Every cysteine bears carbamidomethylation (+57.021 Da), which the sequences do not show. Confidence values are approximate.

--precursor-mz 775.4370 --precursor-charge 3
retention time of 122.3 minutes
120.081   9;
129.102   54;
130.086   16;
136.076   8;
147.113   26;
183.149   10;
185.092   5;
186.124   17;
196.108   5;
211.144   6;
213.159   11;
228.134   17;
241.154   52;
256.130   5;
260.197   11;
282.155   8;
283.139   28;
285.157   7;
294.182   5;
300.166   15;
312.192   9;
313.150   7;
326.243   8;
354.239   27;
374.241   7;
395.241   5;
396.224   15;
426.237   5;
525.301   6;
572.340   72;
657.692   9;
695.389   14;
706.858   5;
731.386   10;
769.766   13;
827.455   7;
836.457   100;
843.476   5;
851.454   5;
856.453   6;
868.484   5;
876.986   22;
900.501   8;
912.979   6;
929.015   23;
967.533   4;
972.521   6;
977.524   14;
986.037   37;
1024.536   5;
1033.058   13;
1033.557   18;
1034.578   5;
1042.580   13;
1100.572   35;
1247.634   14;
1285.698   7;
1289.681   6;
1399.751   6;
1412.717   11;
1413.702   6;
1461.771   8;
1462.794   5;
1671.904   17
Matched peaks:
147.11	y1 +K
260.20	y2 +I
374.24	y3 +N
572.34	y5 +PT
843.48	y7 +RD
1100.57	y9 +QE
1247.63	y10 +F
1461.77	y12 +TI
731.39	y12^2
1671.90	y14 +PI
836.46	y14^2
900.50	y15^2 +K
929.02	y16^2 +G
986.04	y17^2 +N
657.69	y17^3
1042.58	y18^2 +I
695.39	y18^3
241.15	b2 +(fo)-LV
354.24	b3 +I
525.30	b5 +NG
876.99	b15^2
1033.06	b18^2 +PTN
129.10	y1-H2O
130.09	y1-NH3
827.46	y14-H2O^2
977.52	y17-NH3^2
1024.54	b18-NH3^2
213.16	a2
326.24	a3
769.77	prec-NH3^3
183.15	int PI-CO
186.12	int GK
211.14	int PI
228.13	int IN
285.16	int ING
294.18	int PIT-H2O
300.17	int NGK
312.19	int PIT
313.15	int PTN
426.24	int PTNI
120.08	imm F
1033.56	b18^2+i
Potential peptides:
1. (fo)-LVINGKPITIFQERDPTNIK 0.90
Theoretical neutral mass: 2323.2900 Da | Mass error: -0.3 ppm | Matched intensity: 83% | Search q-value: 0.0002 | Observed mass: 2323.289 Da | Residues the ladder does not order: L1-V2, P7-I8, T9-I10, Q12-E13, R14-D15, P16-T17

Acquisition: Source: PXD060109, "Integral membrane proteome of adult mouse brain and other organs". The origin of the sample is Mus musculus. Conditions of this sample: genotype: wild type; material: skeletal muscle; extract: integral membrane fraction (carbonate-extracted); time: adult. The protein sample was treated with trypsin for digestion.